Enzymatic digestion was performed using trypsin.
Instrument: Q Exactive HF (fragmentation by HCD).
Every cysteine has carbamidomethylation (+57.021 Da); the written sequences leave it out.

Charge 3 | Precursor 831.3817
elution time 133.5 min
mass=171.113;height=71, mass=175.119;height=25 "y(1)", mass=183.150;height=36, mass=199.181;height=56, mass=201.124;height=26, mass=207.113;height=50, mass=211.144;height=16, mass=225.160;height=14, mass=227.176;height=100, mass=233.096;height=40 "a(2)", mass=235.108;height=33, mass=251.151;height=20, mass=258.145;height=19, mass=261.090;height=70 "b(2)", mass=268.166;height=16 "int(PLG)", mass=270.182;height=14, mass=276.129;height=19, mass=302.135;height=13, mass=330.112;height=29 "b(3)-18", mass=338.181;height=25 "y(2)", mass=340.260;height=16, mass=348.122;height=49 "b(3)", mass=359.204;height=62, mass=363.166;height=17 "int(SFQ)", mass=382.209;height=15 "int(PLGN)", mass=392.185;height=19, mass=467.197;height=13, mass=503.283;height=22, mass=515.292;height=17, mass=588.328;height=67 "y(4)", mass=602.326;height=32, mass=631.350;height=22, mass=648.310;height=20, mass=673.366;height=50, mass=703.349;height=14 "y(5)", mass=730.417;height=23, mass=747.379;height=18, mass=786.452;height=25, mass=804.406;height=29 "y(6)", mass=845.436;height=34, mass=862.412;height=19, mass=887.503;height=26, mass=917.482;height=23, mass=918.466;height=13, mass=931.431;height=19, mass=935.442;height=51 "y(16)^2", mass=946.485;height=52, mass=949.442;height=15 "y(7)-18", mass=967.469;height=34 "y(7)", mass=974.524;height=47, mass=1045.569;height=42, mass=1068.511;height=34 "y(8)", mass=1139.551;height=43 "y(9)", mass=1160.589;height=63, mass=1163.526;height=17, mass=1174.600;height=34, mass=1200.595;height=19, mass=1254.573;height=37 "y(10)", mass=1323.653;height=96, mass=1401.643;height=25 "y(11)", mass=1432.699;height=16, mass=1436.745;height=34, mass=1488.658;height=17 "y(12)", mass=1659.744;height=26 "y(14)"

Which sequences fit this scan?
MESFQPLGNSFDATYTDHIYR, secure
Probably co-isolated: VAVPNHGLEVDSVDLTDVQNLEK, charge 3, m/z 831.10; its peaks: 171.113 -> b(2); 270.182 -> b(3); 503.283 -> y(4); 845.436 -> y(7); 917.482 -> b(9); 946.485 -> y(8); 1174.600 -> y(10); 1432.699 -> b(14)